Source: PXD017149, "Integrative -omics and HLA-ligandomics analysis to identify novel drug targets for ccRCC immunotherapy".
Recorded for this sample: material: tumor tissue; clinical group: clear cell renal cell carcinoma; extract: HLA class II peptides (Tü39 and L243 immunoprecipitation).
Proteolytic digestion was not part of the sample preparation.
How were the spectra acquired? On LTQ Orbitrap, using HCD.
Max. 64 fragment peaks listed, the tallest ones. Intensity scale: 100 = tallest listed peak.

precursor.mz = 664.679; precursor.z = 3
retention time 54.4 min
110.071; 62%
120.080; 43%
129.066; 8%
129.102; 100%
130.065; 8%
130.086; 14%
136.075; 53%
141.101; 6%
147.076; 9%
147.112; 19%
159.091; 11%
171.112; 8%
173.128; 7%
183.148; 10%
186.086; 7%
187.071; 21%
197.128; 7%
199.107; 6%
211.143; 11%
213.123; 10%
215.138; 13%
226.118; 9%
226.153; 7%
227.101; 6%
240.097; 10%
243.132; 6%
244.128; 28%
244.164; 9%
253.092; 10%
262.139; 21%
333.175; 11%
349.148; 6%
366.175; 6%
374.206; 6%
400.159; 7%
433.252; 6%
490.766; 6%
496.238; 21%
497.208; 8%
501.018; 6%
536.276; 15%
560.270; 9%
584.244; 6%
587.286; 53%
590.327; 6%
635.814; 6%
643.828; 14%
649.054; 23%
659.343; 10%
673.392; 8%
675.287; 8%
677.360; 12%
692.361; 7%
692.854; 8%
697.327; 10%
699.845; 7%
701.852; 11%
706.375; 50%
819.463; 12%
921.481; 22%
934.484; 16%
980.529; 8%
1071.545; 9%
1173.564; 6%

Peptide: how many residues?
It contains 17 residues.

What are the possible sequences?
KGQYISPFHDIPIYADK (almost certain, 99%)

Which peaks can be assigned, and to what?
110.071 imm. H; 120.080 imm. F; 129.102 y1-18; 130.086 y1-17; 136.075 imm. Y; 147.112 y1; 183.148 internal-IP-28; 186.086 internal-GQ; 187.071 internal-AD; 211.143 internal-IP; 244.128 y2-18; 253.092 internal-HD; 262.139 y2; 333.175 y3; 349.148 internal-GQY; 366.175 internal-HDI; 374.206 internal-PIY; 400.159 internal-FHD; 496.238 y4; 536.276 y9^2; 560.270 internal-PIYAD; 587.286 b10^2; 590.327 b5; 643.828 b11^2; 659.343 b6-18; 677.360 b6; 692.361 b12^2; 701.852 y12^2; 706.375 y6; 819.463 y7; 921.481 b8; 934.484 y8; 1071.545 y9; 1173.564 b10

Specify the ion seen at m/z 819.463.
At m/z 819.463 the ion is y7, which denotes the last 7 residues (IPIYADK), charge 1+.

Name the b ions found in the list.
b5, b6, b8, b10, b11 and b12.

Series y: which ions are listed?
y1, y2, y3, y4, y6, y7, y8, y9 and y12.